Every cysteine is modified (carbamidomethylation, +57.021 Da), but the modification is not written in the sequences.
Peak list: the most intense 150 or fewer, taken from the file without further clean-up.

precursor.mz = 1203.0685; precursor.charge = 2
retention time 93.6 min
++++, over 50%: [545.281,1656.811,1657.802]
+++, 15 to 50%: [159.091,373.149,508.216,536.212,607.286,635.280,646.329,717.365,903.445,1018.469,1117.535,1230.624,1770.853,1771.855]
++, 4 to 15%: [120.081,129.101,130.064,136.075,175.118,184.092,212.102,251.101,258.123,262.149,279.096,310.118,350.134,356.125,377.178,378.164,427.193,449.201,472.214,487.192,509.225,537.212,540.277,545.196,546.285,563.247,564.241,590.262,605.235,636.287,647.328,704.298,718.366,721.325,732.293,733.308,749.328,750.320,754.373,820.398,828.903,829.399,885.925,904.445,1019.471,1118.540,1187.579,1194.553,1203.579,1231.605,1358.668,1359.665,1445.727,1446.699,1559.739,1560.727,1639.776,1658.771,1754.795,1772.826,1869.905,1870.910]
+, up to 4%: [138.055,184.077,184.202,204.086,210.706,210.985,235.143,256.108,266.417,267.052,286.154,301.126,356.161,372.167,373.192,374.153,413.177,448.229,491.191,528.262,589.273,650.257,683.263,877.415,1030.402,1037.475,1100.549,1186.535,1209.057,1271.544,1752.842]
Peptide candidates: {"WADYVNPNSQLVDWATPWSR": "very strong, 99%"}
Elemental formula: C111H153N29O32 | Monoisotopic mass: 2404.1236 Da | Share of listed intensity explained: 81% | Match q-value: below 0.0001 | Source protein: Chlorophyll a-b binding protein, chloroplastic (AXG93_3457s1140, A0A176VZD6) | Location: 172-191 | Measured neutral mass: 2404.122 Da | Stretches of unproven order: W1-A2
Peaks accounted for: [(136.075, "imm. Y"), (159.091, "imm. W"), (175.118, "y1"), (212.102, "NP internal"), (251.101, "DY-CO internal"), (258.123, "b2"), (262.149, "y2"), (279.096, "DY internal"), (350.134, "ADY internal"), (373.149, "b3"), (374.153, "b3 13C"), (377.178, "YVN internal"), (378.164, "DYV internal"), (413.177, "NPNS internal"), (427.193, "PNSQ internal"), (448.229, "y3"), (449.201, "ADYV internal"), (472.214, "VDWA internal"), (508.216, "a4"), (528.262, "y4-NH3"), (536.212, "b4"), (537.212, "b4 13C"), (540.277, "PNSQL internal"), (545.281, "y4"), (546.285, "y4 13C"), (607.286, "a5"), (635.280, "b5"), (636.287, "b5 13C"), (646.329, "y5"), (647.328, "y5 13C"), (717.365, "y6"), (718.366, "y6 13C"), (721.325, "a6"), (732.293, "b6-NH3"), (749.328, "b6"), (820.398, "y14-NH3 2+"), (828.903, "y14 2+"), (829.399, "y14 2+ 13C"), (877.415, "y15-NH3 2+"), (885.925, "y15 2+"), (903.445, "y7"), (904.445, "y7 13C"), (1018.469, "y8"), (1019.471, "y8 13C"), (1117.535, "y9"), (1118.540, "y9 13C"), (1194.553, "p-NH3 2+"), (1230.624, "y10"), (1358.668, "y11"), (1359.665, "y11 13C"), (1445.727, "y12"), (1559.739, "y13"), (1639.776, "y14-NH3"), (1656.811, "y14"), (1657.802, "y14 13C"), (1752.842, "y15-H2O"), (1770.853, "y15"), (1771.855, "y15 13C"), (1869.905, "y16"), (1870.910, "y16 13C")]

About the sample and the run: The origin of the sample is Marchantia polymorpha. Recorded for this sample: run type: fraction series; material: thallus with rhizoids; pooled conditions: Tak-1, Tak-2, Mpfer-1, Mpmri-1; extract: strong cation exchange fractionation; fraction: SCX fraction 8. The proteins were cleaved with trypsin. How were the spectra acquired? On Q Exactive Plus, using HCD.